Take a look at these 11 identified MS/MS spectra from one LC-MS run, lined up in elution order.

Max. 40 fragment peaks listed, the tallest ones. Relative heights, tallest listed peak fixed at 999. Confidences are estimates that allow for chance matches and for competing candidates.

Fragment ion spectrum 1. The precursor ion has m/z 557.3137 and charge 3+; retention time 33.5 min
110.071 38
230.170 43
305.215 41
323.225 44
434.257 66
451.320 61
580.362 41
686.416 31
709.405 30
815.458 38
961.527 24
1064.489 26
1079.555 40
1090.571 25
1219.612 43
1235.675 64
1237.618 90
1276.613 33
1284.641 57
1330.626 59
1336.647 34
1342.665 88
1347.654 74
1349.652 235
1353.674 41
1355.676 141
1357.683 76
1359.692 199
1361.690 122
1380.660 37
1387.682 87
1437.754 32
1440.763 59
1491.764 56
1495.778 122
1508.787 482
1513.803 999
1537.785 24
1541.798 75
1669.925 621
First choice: (+304.21)-ELREEEEK(+304.21) [good, 90%]
Modified residues: a TMTpro tag on the N-terminus and a TMTpro tag on K8
Source protein: Zinc finger matrin-type protein 2 (Zmat2, A6J341)
Position in protein: 148-155
Order not shown by the fragments: L2-E5
Fragment matches:
305.215,whole tag
434.257,b1
451.320,y1
580.362,y2
686.416,b3-NH3
709.405,y3
815.458,b4-NH3
961.527,b5
1090.571,b6
1219.612,b7
1669.925,precursor

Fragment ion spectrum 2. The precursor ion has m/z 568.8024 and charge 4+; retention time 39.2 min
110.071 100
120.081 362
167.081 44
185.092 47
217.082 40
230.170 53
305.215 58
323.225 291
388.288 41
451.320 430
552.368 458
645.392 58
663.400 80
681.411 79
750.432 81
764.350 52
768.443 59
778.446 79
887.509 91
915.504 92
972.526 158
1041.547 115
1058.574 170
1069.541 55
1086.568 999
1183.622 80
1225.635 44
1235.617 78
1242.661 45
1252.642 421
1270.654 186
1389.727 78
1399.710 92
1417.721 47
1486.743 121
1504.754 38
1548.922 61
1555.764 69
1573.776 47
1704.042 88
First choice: (+304.21)-ISLC(+57.02)HGNPSFSSETK(+304.21) [firm, 99%]
Modified residues: a TMTpro tag on the N-terminus, carbamidomethylation on C4 and a TMTpro tag on K15
Source protein: Murinoglobulin-1 (Mug1, Q03626)
Position in protein: 266-280
Order not shown by the fragments: I1-C4
Fragment matches:
110.071,immonium H
120.081,immonium F
167.081,internal PS-H2O
185.092,internal PS
217.082,internal SE
305.215,whole tag
451.320,y1
552.368,y2
663.400,y3-H2O
681.411,y3
750.432,y4-H2O
768.443,y4
778.446,b4
887.509,a5
915.504,b5
972.526,b6
1058.574,a7
1069.541,b7-NH3
1086.568,b7
1183.622,b8
1242.661,a9
1252.642,b9-H2O
1270.654,b9
1389.727,a10
1399.710,b10-H2O
1417.721,b10
1486.743,b11-H2O
1504.754,b11
1573.776,b12-H2O

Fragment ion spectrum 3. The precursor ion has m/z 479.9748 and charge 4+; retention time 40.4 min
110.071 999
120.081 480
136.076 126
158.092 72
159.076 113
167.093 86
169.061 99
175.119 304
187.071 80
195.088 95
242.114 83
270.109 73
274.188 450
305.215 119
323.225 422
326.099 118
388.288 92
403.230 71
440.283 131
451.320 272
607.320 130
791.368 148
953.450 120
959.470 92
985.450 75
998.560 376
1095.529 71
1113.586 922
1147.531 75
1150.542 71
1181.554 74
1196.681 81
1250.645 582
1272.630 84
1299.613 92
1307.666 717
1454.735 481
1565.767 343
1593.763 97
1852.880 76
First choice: (+304.21)-M(+15.99)DAEFGHDSGFEVR [good, 85%]
Modified residues: a TMTpro tag on the N-terminus and oxidation on M1
Source protein: Amyloid-beta precursor protein (App, P08592)
Position in protein: 671-684
Order not shown by the fragments: M1-S9, G10-F11
Fragment matches:
110.071,immonium H
120.081,immonium F
158.092,y1-NH3
175.119,y1
274.188,y2
305.215,whole tag
403.230,y3
607.320,y5
791.368,y7-H2O
985.450,y9-H2O

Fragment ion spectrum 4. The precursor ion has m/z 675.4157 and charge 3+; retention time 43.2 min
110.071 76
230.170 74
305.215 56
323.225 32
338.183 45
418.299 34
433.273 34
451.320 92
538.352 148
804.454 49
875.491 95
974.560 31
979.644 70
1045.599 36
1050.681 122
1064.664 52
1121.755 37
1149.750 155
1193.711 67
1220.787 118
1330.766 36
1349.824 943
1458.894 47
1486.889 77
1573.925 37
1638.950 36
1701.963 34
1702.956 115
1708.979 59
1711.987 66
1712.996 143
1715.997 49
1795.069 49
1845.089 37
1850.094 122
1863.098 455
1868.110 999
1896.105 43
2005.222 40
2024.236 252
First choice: (+304.21)-LK(+304.21)EAVAEHSK(+304.21) [firm, 99%]
Modified residues: a TMTpro tag on the N-terminus, a TMTpro tag on K2 and a TMTpro tag on K10
Source protein: Prolyl endopeptidase-like (Prepl, Q5HZA6)
Position in protein: 659-668
Order not shown by the fragments: K2-E3
Fragment matches:
110.071,immonium H
305.215,whole tag
418.299,b1
451.320,y1
538.352,y2
804.454,y4
875.491,y5
974.560,y6
979.644,b3
1045.599,y7
1050.681,b4
1121.755,a5
1149.750,b5
1220.787,b6
1349.824,b7
1458.894,a8
1486.889,b8
1573.925,b9
2024.236,precursor

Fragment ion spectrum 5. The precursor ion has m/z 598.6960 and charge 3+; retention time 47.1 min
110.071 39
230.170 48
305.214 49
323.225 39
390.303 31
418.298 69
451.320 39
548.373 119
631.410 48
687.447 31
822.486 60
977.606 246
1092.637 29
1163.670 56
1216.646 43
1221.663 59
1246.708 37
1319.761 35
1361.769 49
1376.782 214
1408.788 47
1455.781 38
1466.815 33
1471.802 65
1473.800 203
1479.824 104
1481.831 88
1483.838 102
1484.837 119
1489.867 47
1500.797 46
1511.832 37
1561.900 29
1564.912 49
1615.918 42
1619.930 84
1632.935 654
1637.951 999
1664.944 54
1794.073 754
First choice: (+304.21)-IGGVADSSVRPK(+304.21) [firm, 99%]
Modified residues: a TMTpro tag on the N-terminus and a TMTpro tag on K12
Source protein: Anoctamin (Ano6, A0A8I6AA94)
Position in protein: 919-930
Order not shown by the fragments: G3-V4, S7-R10
Fragment matches:
305.214,whole tag
390.303,a1
418.298,b1
451.320,y1
548.373,y2
631.410,b4
687.447,y3-NH3
977.606,y6
1092.637,y7
1163.670,y8
1246.708,b10
1319.761,y10
1376.782,y11
1794.073,precursor

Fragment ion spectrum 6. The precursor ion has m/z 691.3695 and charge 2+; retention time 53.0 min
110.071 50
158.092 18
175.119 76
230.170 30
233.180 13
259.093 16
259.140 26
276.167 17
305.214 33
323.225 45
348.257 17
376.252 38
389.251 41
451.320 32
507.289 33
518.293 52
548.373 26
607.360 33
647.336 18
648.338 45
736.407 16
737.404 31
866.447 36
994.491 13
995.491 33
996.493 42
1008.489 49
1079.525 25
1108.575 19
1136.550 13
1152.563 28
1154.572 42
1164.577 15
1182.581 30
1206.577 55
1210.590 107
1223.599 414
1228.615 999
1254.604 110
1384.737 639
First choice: (+304.21)-AMVEEEITR [good, 90%]
Modified residues: a TMTpro tag on the N-terminus
Source protein: Cyclin-G-associated kinase (Gak, P97874)
Position in protein: 212-220
Order not shown by the fragments: V3-E4
Fragment matches:
158.092,y1-NH3
175.119,y1
259.140,y2-NH3
276.167,y2
305.214,whole tag
348.257,a1
376.252,b1
389.251,y3
507.289,b2
518.293,y4
647.336,y5

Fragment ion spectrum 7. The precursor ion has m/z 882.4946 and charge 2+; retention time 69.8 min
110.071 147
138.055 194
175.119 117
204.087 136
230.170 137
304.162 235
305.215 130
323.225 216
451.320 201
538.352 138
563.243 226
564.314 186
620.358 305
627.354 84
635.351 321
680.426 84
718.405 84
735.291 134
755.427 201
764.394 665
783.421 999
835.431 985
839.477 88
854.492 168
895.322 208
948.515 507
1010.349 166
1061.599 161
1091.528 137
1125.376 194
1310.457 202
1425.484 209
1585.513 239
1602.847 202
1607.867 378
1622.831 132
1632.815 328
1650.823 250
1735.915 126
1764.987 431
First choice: (+304.21)-TIYWTDAASK(+304.21) [good, 90%]
Modified residues: a TMTpro tag on the N-terminus and a TMTpro tag on K10
Source protein: Very low-density lipoprotein receptor (Vldlr, P98166)
Position in protein: 526-535
Order not shown by the fragments: T1-D6
Fragment matches:
305.215,whole tag
451.320,y1
538.352,y2
680.426,y4

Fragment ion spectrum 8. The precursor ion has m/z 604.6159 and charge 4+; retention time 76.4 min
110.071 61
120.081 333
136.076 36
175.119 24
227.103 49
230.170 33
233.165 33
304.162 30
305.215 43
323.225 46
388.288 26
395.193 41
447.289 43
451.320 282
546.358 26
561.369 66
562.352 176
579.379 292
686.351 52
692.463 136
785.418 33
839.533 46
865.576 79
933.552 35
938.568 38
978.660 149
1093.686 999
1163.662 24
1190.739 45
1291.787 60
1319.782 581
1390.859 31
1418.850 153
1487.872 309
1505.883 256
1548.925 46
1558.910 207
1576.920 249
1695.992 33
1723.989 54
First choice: (+304.21)-QK(+304.21)IDPEVSAFLQK(+304.21) [firm, 99%]
Modified residues: a TMTpro tag on the N-terminus, a TMTpro tag on K2 and a TMTpro tag on K13
Source protein: Phosphomannomutase (Pmm1, A6HT35)
Position in protein: 29-41
Order not shown by the fragments: Q1-K2
Fragment matches:
120.081,immonium F
227.103,internal PE
305.215,whole tag
451.320,y1
561.369,y2-H2O
562.352,y2-NH3
579.379,y2
692.463,y3
839.533,y4
865.576,b2
978.660,b3
1093.686,b4
1190.739,b5
1291.787,a6
1319.782,b6
1390.859,a7
1418.850,b7
1487.872,b8-H2O
1505.883,b8
1548.925,a9
1558.910,b9-H2O
1576.920,b9
1695.992,a10
1723.989,b10

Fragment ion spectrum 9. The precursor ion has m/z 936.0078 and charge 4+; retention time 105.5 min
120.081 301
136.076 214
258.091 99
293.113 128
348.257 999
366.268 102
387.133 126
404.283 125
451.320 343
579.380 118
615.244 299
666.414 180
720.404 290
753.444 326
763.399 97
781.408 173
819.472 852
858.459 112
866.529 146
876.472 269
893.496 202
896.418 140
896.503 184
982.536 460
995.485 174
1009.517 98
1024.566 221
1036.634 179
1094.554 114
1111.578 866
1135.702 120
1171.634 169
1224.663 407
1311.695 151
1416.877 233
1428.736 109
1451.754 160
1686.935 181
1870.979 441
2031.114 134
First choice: (+304.21)-VAMNVYELSSAAGLPC(+57.02)EIDPALVVALSSQK(+304.21) [firm, 99%]
Modified residues: a TMTpro tag on the N-terminus, carbamidomethylation on C16 and a TMTpro tag on K30
Source protein: Nck-associated protein 1 (Nckap1, P55161)
Position in protein: 954-983
Order not shown by the fragments: A2-N4, S10-L14, P15-D19, P20-L22, V24-A25
Fragment matches:
136.076,immonium Y
258.091,internal PC(+57.02)
293.113,internal YE
387.133,internal PC(+57.02)E
404.283,b1
451.320,y1
579.380,y2
615.244,internal PC(+57.02)EID
666.414,y3
720.404,b4
753.444,y4
819.472,b5
866.529,y5
982.536,b6
1036.634,y7
1094.554,b7-NH3
1111.578,b7
1135.702,y8
1224.663,b8
1311.695,b9
1416.877,y11
1451.754,b11-H2O
2031.114,y16

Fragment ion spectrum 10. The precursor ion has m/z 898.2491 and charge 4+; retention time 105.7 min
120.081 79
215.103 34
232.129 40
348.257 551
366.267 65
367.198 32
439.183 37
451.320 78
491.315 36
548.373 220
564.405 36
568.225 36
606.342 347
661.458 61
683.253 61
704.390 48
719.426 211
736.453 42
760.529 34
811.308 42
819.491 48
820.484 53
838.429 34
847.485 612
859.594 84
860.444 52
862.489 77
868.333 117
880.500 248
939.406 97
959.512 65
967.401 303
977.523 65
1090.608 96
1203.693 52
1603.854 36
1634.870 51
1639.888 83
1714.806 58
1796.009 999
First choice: (+304.21)-NEGVSSVLLGASNAEQLMENIGAIQVLPK(+304.21) [good, 90%]
Modified residues: a TMTpro tag on the N-terminus and a TMTpro tag on K29
Source protein: Voltage-gated potassium channel subunit beta-2 (Kcnab2, P62483)
Position in protein: 314-342
Order not shown by the fragments: N1-V4, S5-V7, G10-A14, E15-Q25
Fragment matches:
451.320,y1
548.373,y2
661.458,y3
704.390,b4
760.529,y4
860.444,b6-H2O
959.512,b7-H2O
977.523,b7
1090.608,b8
1203.693,b9
1603.854,b14

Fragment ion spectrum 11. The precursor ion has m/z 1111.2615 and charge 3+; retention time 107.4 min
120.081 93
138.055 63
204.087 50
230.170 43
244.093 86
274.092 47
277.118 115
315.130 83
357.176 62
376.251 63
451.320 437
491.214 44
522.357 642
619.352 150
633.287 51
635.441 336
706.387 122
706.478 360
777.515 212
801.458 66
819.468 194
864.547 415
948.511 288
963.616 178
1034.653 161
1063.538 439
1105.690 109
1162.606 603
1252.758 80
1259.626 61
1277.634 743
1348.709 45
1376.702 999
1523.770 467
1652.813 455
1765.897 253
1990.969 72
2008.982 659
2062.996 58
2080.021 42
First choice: (+304.21)-AGWSLEDVDVFEINEAFAAVSAAIAK(+304.21) [firm, 99%]
Modified residues: a TMTpro tag on the N-terminus and a TMTpro tag on K26
Order not shown by the fragments: G2-W3, N14-E15
Fragment matches:
120.081,immonium F
244.093,internal NE
277.118,internal FE
315.130,internal NEA
357.176,internal EIN
376.251,b1
451.320,y1
491.214,internal DVFE
522.357,y2
619.352,b3
635.441,y3
706.387,b4
706.478,y4
777.515,y5
801.458,b5-H2O
819.468,b5
864.547,y6
948.511,b6
963.616,y7
1034.653,y8
1063.538,b7
1105.690,y9
1162.606,b8
1252.758,y10
1259.626,b9-H2O
1277.634,b9
1348.709,y23-NH3^2
1376.702,b10
1523.770,b11
1652.813,b12
1765.897,b13
1990.969,b15-H2O
2008.982,b15
2062.996,b16-NH3
2080.021,b16

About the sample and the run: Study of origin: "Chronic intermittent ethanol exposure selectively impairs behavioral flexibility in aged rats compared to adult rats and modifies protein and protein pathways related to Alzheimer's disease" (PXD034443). Sample: Rattus norvegicus. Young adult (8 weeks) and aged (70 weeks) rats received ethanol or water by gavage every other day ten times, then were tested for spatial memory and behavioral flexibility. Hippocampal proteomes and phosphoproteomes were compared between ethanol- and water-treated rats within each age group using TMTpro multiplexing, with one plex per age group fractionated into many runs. Sample conditions: material: hippocampus; time: young adult (8 weeks old at start); tmt mix: ethanol gavage and water gavage rats; fraction: 10. The peptides come from proteins digested with trypsin. Tandem mass spectra were obtained on Q Exactive HF.